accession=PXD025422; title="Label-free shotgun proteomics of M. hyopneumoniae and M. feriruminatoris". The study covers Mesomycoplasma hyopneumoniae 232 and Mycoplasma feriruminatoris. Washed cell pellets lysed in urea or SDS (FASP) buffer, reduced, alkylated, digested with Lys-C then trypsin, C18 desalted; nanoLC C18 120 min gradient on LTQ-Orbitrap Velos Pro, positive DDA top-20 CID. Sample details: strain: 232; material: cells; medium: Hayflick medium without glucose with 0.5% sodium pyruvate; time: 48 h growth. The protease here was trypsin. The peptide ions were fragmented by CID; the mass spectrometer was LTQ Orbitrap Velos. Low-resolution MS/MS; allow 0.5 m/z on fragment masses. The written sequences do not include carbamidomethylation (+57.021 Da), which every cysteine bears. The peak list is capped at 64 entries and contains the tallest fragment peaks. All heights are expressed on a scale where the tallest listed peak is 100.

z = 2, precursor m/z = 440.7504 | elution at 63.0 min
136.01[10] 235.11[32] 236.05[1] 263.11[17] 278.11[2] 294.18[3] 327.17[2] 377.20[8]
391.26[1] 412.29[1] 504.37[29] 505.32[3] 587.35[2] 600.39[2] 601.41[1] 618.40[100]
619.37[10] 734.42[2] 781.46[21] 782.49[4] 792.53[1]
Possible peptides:
  VYNPLFK: firm
PTMs: none | Chemical formula: C44H65N9O10 | Calculated mass: 879.4854 Da | Error: +0.9 ppm | Cleavages seen: 5 of 6 | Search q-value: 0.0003 | Neutral mass: 879.486 Da
Peak annotations:
  136.01 imm(Y)
  235.11 a2+
  263.11 b2+
  294.18 y2+
  377.20 b3+
  504.37 y4+
  505.32 y4+ isotope
  587.35 b5+
  618.40 y5+
  619.37 y5+ isotope
  734.42 b6+
  781.46 y6+
  782.49 y6+ isotope